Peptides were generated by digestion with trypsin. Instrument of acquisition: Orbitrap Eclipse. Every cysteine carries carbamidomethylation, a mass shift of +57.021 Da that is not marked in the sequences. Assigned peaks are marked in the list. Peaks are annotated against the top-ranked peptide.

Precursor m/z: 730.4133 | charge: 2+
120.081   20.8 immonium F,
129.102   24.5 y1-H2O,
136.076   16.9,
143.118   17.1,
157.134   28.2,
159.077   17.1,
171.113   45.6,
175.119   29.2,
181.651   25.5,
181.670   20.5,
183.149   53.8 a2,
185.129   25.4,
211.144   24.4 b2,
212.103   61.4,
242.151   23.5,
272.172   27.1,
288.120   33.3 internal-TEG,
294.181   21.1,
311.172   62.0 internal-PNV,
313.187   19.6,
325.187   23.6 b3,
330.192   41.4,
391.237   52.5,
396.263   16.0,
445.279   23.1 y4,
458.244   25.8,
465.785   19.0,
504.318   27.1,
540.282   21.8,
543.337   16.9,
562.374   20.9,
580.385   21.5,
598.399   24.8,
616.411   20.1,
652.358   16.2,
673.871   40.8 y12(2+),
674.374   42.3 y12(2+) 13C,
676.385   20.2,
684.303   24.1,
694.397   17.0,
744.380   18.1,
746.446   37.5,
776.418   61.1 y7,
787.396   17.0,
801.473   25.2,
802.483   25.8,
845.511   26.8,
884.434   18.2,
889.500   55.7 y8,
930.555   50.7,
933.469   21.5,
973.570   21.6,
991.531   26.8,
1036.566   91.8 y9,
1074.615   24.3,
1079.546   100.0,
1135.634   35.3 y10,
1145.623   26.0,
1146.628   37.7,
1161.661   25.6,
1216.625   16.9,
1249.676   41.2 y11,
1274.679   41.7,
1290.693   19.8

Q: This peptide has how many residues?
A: 13 residues.

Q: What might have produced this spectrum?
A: IPNVFLTTEGLQK
P(correct): 99%
Probably co-isolated: VAESTQVLELPFK (2+, m/z 730.91): b2 at 171.113; y2 at 294.181; y3 at 391.237; y4 at 504.318; y6 at 746.446; y7 at 845.511; y8 at 973.570; y9 at 1074.615; y11 at 1290.693